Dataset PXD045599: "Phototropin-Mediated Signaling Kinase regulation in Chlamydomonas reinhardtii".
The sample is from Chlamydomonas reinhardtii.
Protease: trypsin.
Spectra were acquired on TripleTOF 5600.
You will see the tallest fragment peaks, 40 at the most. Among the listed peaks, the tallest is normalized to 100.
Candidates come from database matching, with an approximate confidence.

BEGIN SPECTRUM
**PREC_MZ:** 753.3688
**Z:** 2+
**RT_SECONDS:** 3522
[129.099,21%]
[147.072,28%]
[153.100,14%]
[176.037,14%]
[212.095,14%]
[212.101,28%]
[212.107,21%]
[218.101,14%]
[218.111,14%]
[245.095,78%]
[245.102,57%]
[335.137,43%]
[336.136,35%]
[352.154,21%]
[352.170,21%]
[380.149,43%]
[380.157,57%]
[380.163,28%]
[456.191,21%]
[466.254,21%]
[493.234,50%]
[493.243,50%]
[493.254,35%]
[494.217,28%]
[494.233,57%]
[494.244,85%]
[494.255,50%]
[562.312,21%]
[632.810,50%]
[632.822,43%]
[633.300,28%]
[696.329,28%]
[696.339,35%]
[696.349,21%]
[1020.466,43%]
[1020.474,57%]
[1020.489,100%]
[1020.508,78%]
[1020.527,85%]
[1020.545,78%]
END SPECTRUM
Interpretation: GALPM(+15.99)PNIGYGSNAK, probability 0.60
Precursor neutral mass: 1504.723 Da
Assignments:
632.81,y(12)^2
696.33,y(7)
1020.51,y(10)